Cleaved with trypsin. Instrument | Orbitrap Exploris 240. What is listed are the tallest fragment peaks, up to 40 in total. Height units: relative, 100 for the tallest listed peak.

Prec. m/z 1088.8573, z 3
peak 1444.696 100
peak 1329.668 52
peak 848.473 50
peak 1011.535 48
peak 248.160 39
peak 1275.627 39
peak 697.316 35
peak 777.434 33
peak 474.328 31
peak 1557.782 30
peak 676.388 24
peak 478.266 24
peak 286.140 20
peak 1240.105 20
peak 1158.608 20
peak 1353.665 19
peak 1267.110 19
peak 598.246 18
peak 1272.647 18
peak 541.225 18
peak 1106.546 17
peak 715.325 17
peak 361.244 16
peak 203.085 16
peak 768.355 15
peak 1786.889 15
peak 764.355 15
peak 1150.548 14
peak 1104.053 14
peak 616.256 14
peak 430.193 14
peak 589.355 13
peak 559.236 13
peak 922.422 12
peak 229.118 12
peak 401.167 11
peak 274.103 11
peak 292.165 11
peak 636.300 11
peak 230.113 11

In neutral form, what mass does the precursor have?
M = (m/z − 1.00728) × 3 = 3263.550 Da.

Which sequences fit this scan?
GDLDGTGVAGSEYKQTQIN(+0.98)GNFYATSDLITK
Match probability: 0.99

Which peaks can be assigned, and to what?
y13+ = 1444.696, y12+ = 1329.668, y8+ = 848.473, y9+ = 1011.535, y2+ = 248.160, y23++ = 1275.627, b8-H2O+ = 697.316, y7+ = 777.434, y4+ = 474.328, y14+ = 1557.782, y6+ = 676.388, b3+ = 286.140, y22++ = 1240.105, y10+ = 1158.608, y25++ = 1353.665, y23-NH3++ = 1267.110, b7-H2O+ = 598.246, y11+ = 1272.647, b6-H2O+ = 541.225, b8+ = 715.325, y3+ = 361.244, b9-H2O+ = 768.355, y16+ = 1786.889, b7+ = 616.256, y5+ = 589.355, b6+ = 559.236, int(DL) = 229.118, b4+ = 401.167, int(DGT) = 274.103, int(YK) = 292.165, int(QT) = 230.113

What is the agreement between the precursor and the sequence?
The deviation from the calculated m/z of 1088.8563 is +0.9 ppm.

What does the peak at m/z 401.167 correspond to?
The peak at m/z 401.167 is assigned to b4+, which represents the first 4 residues (GDLD), charge 1+.